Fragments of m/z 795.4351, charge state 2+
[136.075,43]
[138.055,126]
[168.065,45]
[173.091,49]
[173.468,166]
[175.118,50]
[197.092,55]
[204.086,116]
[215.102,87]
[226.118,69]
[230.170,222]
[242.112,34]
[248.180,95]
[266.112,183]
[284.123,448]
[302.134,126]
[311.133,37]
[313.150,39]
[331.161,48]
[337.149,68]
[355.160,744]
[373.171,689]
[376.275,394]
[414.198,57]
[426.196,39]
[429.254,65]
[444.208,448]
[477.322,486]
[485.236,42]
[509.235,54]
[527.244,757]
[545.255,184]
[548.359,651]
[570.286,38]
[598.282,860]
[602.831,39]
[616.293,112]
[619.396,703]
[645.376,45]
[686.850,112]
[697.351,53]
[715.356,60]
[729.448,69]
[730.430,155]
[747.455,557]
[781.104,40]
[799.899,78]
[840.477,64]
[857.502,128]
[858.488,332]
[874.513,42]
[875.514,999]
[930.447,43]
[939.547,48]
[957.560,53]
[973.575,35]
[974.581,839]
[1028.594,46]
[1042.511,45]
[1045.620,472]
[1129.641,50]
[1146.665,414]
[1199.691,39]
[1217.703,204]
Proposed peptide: (ac)-ATSAATAVQQAATK(tmt), 0.99
Molecular formula: C64[13C]4H117N18[15N]O24; Calculated mass: 1588.8623 Da; Error: -4.2 ppm; Matched intensity: 86%; Bond coverage: 12 of 13; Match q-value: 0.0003; Species: Chaetomium thermophilum; Observed mass: 1588.856 Da
Interpreted peaks: 875.514 is y6, 598.282 is b7-H2O, 974.581 is y7, 527.244 is b6-H2O, 355.160 is b4-H2O, 619.396 is y4, 373.171 is b4, 548.359 is y3, 747.455 is y5, 477.322 is y2, 1045.620 is y8, 284.123 is b3-H2O, 444.208 is b5, 1146.665 is y9, 376.275 is y1, 858.488 is y6-NH3, 230.170 is tag ion, 1217.703 is y10, 545.255 is b6, 730.430 is y5-NH3, 857.502 is y6-H2O, 302.134 is b3, 616.293 is b7, 215.102 is b2, 729.448 is y5-H2O, 715.356 is b8, 197.092 is b2-H2O, 697.351 is b8-H2O, 957.560 is y7-NH3, 1129.641 is y9-NH3, 173.091 is int AT, 331.161 is int TSAA, 1028.594 is y8-NH3, 1042.511 is b11, 426.196 is b5-H2O, 1199.691 is y10-H2O

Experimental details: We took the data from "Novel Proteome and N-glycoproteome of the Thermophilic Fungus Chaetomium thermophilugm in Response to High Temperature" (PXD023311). Taxon: Thermochaetoides thermophila. Sample conditions: strain: CGMCC 3.17990; material: mycelium; medium: CCM medium; time: 3 days growth; temperature: 30, 50 and 55 °C mixed in one TMT set; fraction: 1. Proteolysis: trypsin. Tandem mass spectra were obtained on Q Exactive Plus by means of HCD fragmentation.